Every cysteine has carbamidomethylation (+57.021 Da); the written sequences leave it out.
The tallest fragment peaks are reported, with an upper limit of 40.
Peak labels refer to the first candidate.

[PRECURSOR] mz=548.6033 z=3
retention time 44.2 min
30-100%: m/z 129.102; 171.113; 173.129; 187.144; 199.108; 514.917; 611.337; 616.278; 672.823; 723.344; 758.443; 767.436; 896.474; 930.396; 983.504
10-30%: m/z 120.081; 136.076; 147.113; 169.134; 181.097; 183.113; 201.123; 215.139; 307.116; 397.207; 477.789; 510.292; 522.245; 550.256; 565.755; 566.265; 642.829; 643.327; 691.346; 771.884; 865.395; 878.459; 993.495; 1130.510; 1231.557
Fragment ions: {"y1-H2O": 129.102, "Y immonium": 136.076, "y1": 147.113, "a2": 171.113, "b2-H2O": 181.097, "b2": 199.108, "y13+++": 514.917, "y8++": 522.245, "y9++": 565.755, "y10++": 616.278, "y11++": 672.823, "y12++": 723.344, "y13++": 771.884, "y7": 930.396, "y9": 1130.510, "y10": 1231.557}
Call: TPTLTSIYCRGCSK (99%)
PTMs: only the fixed ones | Calculated mass: 1642.7807 Da | Precursor mass error: +4.5 ppm | Species: Homo sapiens | Precursor neutral mass: 1642.788 Da | Order not shown by the fragments: Y8-S13

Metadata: Material from Homo sapiens was analysed. Experimental condition: strain: U2OS; treatment: hydroxyurea; time: 2 h; extract: His10-SUMO-2 conjugate purification (denaturing). Digestion was done with trypsin. Ions fragmented via HCD.